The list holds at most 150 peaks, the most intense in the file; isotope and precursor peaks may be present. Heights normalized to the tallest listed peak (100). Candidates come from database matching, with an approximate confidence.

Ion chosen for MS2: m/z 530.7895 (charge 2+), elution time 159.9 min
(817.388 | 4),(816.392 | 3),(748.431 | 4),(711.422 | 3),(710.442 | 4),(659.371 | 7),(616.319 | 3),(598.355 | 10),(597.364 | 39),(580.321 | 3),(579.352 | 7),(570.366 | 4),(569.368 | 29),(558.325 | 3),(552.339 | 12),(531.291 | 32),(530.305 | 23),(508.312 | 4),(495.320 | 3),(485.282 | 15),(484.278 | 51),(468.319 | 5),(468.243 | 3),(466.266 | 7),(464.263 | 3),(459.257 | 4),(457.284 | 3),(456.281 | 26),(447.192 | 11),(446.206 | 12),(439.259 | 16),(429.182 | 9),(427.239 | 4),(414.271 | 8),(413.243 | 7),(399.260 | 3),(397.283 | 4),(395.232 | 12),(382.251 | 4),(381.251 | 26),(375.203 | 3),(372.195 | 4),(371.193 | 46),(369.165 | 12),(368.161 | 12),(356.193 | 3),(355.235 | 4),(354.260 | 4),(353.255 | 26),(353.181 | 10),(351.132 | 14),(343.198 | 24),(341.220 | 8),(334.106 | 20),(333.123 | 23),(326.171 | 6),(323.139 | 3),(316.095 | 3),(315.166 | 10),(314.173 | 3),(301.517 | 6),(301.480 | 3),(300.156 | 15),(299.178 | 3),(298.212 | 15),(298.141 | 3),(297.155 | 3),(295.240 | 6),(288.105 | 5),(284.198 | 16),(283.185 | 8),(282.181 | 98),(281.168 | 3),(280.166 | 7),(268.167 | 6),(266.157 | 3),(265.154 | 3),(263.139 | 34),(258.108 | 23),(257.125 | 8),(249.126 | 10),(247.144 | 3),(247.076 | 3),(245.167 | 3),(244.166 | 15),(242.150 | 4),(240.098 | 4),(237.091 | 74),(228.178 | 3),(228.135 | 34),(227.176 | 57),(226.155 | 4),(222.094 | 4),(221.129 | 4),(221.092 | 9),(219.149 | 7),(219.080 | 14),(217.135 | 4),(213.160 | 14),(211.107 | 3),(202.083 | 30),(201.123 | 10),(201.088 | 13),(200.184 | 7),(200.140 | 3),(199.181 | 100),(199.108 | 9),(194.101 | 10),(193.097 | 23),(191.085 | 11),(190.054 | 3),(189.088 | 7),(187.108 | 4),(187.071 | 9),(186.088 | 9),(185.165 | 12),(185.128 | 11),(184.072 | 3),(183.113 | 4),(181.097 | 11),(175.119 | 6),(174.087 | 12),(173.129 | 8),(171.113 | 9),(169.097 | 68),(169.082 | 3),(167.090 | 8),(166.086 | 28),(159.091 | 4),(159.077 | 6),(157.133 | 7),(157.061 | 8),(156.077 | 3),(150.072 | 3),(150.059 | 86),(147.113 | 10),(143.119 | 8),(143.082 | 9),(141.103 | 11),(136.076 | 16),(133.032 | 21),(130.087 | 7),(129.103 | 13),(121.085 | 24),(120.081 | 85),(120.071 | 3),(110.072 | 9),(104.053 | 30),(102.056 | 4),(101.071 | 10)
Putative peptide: LLAEGIINSM
Probability correct: 0.99
Modified residues: none; Formula: C46H81N11O15S; Monoisotopic mass: 1059.5634 Da; Bond coverage: 7 of 9; Termini: one end was not made by the enzyme; Stretches of unproven order: E4-G5
Explained peaks: 102.056 [Imm-E]; 104.053 [Imm-M]; 150.059 [y1]; 199.181 [a2]; 200.184 [a2 isotope]; 219.080 [y2-H2O]; 227.176 [b2]; 228.178 [b2 isotope]; 237.091 [y2]; 240.098 [AEG-H2O internal]; 258.108 [AEG internal]; 284.198 [GII internal]; 297.155 [INS-H2O internal]; 298.212 [b3]; 300.156 [EGI internal]; 314.173 [LAE internal]; 315.166 [INS internal]; 333.123 [y3-H2O]; 334.106 [y3-NH3]; 341.220 [IIN internal]; 351.132 [y3]; 371.193 [LAEG internal]; 372.195 [LAEG internal isotope]; 413.243 [EGII internal]; 446.206 [y4-H2O]; 447.192 [y4-NH3]; 456.281 [a5]; 457.284 [a5 isotope]; 466.266 [b5-H2O]; 484.278 [b5]; 485.282 [b5 isotope]; 569.368 [a6]; 579.352 [b6-H2O]; 597.364 [b6]; 616.319 [y6-H2O]; 710.442 [b7]; 816.392 [y8-H2O]; 817.388 [y8-H2O isotope]

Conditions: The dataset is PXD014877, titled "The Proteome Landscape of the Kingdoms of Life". Recorded for this sample: organism: Gallus gallus; fraction: high-pH fraction 7. The proteins underwent trypsin digestion. Recorded with HCD fragmentation (instrument: Q Exactive).